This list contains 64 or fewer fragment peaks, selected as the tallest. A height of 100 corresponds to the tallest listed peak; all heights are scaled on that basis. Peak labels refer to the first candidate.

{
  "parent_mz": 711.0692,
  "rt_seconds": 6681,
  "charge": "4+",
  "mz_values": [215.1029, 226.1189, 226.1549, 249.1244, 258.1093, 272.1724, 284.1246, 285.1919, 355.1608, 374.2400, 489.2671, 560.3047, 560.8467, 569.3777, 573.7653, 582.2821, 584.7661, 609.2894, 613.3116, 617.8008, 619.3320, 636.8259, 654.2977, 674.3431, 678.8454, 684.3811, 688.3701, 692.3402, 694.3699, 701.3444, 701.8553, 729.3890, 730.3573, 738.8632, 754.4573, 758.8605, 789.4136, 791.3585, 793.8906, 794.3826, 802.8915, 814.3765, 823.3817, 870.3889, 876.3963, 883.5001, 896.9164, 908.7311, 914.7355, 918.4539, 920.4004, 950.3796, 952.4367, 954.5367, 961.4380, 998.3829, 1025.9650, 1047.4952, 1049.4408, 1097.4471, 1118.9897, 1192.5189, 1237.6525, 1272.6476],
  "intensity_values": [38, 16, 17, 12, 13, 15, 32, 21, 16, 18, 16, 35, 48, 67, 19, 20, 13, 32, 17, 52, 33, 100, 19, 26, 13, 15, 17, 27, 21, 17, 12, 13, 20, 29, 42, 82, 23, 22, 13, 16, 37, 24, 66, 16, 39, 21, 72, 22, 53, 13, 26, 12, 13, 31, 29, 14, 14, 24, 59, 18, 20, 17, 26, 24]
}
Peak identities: y3 (374.2400); y4 (489.2671); y5 (560.3047); y6 (688.3701); y7 (789.4136); y8 (918.4539); y9 (1047.4952); y11 (1272.6476); y11++ (636.8259); y12++ (701.3444); y13++ (758.8605); y14++ (823.3817); y15++ (896.9164); y16++ (961.4380); y17++ (1025.9650); y19++ (1118.9897); y20++ (1192.5189); y22+++ (876.3963); y23+++ (914.7355); b2 (215.1029); b7 (791.3585); b8 (920.4004); b9 (1049.4408); y12-H2O++ (692.3402); y14-H2O++ (814.3765); y16-H2O++ (952.4367); PK internal (226.1549)
Match: VDDKFGEEEFEDEPKEETQADNLK 99%
Formula: C121H181N29O50 | Calculated monoisotopic mass: 2840.2512 Da | Precursor error: -1.2 ppm | Intensity explained: 51% | Bond coverage: 18 of 23 | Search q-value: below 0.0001 | Species: Drosophila melanogaster

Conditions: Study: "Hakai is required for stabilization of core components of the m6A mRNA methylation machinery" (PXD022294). The material is from Drosophila melanogaster. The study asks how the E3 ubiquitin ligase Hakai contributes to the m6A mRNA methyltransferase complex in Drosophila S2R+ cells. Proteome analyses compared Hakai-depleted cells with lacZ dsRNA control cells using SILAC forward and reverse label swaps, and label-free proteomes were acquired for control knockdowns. Sample conditions: strain: S2R+; material: cells; genotype: control knockdown (lacZ dsRNA). Proteins were cut into peptides with trypsin. Instrument: Q Exactive Plus (fragmentation by HCD).